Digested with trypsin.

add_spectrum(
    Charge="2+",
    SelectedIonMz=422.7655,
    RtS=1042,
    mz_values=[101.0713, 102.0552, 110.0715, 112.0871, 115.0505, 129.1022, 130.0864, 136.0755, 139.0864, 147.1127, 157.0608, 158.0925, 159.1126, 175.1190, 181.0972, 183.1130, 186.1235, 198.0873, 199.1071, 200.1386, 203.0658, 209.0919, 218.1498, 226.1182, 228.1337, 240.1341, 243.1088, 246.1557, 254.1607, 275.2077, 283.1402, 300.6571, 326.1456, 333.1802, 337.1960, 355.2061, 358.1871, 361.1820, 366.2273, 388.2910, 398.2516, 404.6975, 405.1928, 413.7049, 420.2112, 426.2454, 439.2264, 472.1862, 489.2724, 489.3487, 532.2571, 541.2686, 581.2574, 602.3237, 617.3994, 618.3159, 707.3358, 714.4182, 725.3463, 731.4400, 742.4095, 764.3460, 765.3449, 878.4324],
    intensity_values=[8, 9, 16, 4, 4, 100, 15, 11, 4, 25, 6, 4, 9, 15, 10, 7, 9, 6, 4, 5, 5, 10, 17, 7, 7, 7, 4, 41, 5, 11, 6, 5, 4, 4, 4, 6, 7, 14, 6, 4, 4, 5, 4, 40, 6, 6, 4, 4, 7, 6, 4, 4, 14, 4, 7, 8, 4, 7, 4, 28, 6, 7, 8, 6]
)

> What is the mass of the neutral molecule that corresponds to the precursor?
Take the m/z, subtract 1.00728, multiply what remains by 2, and you get 843.516 Da.

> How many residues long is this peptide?
It contains 7 residues.

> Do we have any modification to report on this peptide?
No modifications to list.

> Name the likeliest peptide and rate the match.
INQTIKK, high, 99%

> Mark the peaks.
129.1022 [y1-H2O] | 731.4400 [y6] | 147.1127 [y1] | 130.0864 [y1-NH3] | 275.2077 [y2] | 101.0713 [imm(Q)] | 617.3994 [y5] | 714.4182 [y6-NH3] | 228.1337 [b2] | 366.2273 [y6++] | 200.1386 [a2] | 439.2264 [b4-H2O] | 388.2910 [y3]

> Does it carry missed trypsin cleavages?
The missed-cleavage count is 1, with no cut after K6.

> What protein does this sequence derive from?
Heat shock 70 kDa protein 4L (Hspa4l, P48722), residues 568 to 574.